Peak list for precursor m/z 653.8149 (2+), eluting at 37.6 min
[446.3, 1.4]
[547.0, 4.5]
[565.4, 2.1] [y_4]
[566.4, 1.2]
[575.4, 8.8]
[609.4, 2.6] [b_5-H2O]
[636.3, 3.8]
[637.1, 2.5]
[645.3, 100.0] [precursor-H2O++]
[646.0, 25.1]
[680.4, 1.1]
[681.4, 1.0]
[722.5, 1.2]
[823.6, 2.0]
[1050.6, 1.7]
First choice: QKELQDMMQR [0.90]
Calculated monoisotopic mass: 1305.6169 Da
Error: -1.3 ppm
Share of listed intensity explained: 66%
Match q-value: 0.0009
Protein match: Membrane protein (BatF92_02180, A0A0P0F000)
Taxon: Bacteroides thetaiotaomicron
Stretches of unproven order: Q1-D6, M7-R10

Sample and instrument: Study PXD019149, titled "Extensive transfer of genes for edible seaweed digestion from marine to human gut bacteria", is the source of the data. The sample was taken from Bacteroides thetaiotaomicron. Bacteroides thetaiotaomicron strain 3731 was grown on seaweed-derived carrageenan or galactose as the sole carbon source, in triplicate. Soluble, secreted and membrane proteomes were enriched and analysed by LC-MS/MS to find proteins used in seaweed polysaccharide degradation. The sample was digested using trypsin. Recorded with CID fragmentation (instrument: LTQ Orbitrap Classic). The fragment scans are low resolution (about ±0.5 m/z).